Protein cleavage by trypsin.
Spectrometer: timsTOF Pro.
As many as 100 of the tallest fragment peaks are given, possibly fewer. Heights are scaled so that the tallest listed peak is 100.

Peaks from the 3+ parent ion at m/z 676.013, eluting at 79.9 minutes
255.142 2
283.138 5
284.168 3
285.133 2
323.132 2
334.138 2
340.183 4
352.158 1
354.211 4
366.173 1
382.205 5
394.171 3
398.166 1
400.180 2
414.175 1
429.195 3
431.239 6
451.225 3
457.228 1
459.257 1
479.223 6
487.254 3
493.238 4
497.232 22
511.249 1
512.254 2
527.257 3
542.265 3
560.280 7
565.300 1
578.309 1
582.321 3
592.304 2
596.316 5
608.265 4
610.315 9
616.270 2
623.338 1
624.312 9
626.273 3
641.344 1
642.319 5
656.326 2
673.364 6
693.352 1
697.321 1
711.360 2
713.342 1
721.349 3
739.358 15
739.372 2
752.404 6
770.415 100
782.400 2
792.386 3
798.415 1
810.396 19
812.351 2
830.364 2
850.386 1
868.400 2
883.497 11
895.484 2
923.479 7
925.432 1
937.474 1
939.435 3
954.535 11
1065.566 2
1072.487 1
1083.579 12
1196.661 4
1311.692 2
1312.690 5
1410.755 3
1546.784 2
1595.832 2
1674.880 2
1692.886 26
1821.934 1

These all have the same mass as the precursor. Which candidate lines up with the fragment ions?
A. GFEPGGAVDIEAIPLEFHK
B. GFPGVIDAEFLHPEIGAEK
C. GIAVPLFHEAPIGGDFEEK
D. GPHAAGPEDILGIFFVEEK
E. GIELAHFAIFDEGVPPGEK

It is A, GFEPGGAVDIEAIPLEFHK. b and y ions with a match: 19 for A, 2 for B, 0 for C, 1 for D and 0 for E.

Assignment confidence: 0.99
Explained peaks:
284.168,y2 +HK
431.239,y3 +F
560.280,y4 +E
673.364,y5 +L
770.415,y6 +P
883.497,y7 +I
954.535,y8 +A
1083.579,y9 +E
1196.661,y10 +I
1311.692,y11 +D
1410.755,y12 +V
1595.832,y15 +GGA
798.415,y15 2+
1692.886,y16 +P
1821.934,y17 +E
334.138,b3 +GFE
616.270,b7
830.364,b9 +VD
1072.487,b11 +IE
542.265,y4-H2O
752.404,y6-H2O
1065.566,y9-H2O
1674.880,y16-H2O
697.321,b8-H2O
812.351,b9-H2O
925.432,b10-H2O
283.138,internal PGGA
285.133,internal FH
340.183,internal PLE
382.205,internal PGGAV
414.175,internal EFH
429.195,internal DIEA
457.228,internal VDIE
487.254,internal PLEF
497.232,internal PGGAVD
527.257,internal LEFH
624.312,internal PLEFH